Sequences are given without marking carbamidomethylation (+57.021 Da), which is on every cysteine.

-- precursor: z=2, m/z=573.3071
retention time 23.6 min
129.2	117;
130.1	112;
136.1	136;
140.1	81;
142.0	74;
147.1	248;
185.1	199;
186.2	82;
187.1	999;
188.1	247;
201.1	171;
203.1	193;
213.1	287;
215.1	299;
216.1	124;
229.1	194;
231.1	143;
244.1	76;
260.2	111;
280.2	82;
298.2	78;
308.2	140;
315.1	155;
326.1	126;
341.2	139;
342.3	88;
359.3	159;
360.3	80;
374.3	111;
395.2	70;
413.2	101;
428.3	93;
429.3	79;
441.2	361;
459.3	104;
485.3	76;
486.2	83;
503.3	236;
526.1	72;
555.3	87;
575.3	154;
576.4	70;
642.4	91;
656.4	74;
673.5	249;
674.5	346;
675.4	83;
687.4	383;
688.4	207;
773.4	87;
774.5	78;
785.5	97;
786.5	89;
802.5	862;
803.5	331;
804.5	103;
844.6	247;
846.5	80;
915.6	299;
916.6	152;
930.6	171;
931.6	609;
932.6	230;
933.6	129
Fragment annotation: y1 = 147.1 | y2 = 260.2 | y3 = 374.3 | y4 = 503.3 | y6 = 687.4 | y7 = 802.5 | y8 = 915.6 | b2 = 231.1 | b4 = 459.3 | y1-H2O = 129.2 | y4-H2O = 485.3 | b2-H2O = 213.1 | b3-H2O = 326.1 | b4-H2O = 441.2 | a2 = 203.1 | y6 13C = 688.4 | y7 13C = 803.5 | y8 13C = 916.6
Rank 1: ETIDLAENLK
Confidence: 99%
Alternatives: n/a
Chemical formula: C49H84N12O19
Monoisotopic mass: 1144.5976 Da
Matched intensity: 37%
Cleavages seen: 7 of 9
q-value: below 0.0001
Taxon: Nitrosopumilus maritimus

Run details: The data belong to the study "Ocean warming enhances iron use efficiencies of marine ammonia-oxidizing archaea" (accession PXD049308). The analysed material came from Nitrosopumilus maritimus SCM1. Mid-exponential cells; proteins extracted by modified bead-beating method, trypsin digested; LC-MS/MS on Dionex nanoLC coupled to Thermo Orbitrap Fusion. Conditions of this sample: strain: SCM1; material: whole cells; medium: trace metal clean medium with 1 mM ammonia. Digestion enzyme: trypsin. Data acquired on Orbitrap Fusion. Expect fragment mass errors of up to 0.5 m/z.